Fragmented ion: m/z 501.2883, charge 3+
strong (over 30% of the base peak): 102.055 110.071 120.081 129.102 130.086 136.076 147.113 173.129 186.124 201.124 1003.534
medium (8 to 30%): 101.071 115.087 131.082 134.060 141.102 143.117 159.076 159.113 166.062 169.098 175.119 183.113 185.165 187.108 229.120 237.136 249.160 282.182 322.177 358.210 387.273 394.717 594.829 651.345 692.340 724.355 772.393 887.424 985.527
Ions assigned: {"102.055": "imm(E)", "129.102": "y1-H2O", "130.086": "y1-NH3", "147.113": "y1", "173.129": "a2", "183.113": "b2-H2O", "201.124": "b2", "594.829": "y10++", "692.340": "y6", "985.527": "y9-H2O", "1003.534": "y9"}
Best match: LSLK(+57.02)PTLTEESVK (40%) / none of these (60%)

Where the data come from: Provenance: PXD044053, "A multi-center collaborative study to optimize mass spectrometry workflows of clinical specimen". The sample was taken from Homo sapiens. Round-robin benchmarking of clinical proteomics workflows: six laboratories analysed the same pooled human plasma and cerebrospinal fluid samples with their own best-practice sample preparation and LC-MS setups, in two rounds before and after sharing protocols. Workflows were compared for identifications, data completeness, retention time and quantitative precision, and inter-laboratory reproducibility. The peptides come from proteins digested with trypsin. Fragmentation = HCD.